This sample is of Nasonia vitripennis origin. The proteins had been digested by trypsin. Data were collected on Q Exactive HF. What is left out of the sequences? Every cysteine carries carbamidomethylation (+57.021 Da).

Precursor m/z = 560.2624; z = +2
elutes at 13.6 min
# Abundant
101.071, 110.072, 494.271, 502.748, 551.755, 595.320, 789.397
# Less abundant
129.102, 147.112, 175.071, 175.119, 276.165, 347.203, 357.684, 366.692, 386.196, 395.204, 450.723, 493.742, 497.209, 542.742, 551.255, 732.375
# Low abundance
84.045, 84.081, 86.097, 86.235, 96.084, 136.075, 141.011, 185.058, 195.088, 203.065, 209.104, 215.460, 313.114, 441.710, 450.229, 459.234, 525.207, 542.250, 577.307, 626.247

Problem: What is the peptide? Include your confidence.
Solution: DSQGHTFATR
Confidence: 0.99

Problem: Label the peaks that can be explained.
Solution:
84.05	imm Q-NH3
101.07	imm Q
110.07	imm H
175.07	a2
175.12	y1
185.06	b2-H2O
195.09	int. GH
203.07	b2
276.17	y2
313.11	b3-H2O
347.20	y3
357.68	y6-H2O++
366.69	y6++
386.20	y7-H2O++
395.20	y7++
450.23	y8-H2O++
450.72	y8-NH3++
459.23	y8++
493.74	y9-H2O++
494.27	y4
497.21	a5
502.75	y9++
525.21	b5
551.26	precursor-H2O++
551.76	precursor-NH3++
577.31	y5-H2O
595.32	y5
626.25	b6
732.38	y6
789.40	y7

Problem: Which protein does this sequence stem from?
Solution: 40S ribosomal protein S4 (100115802, A0A7M7G1B5), residues 212 to 221.

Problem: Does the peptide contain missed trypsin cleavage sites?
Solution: There are none.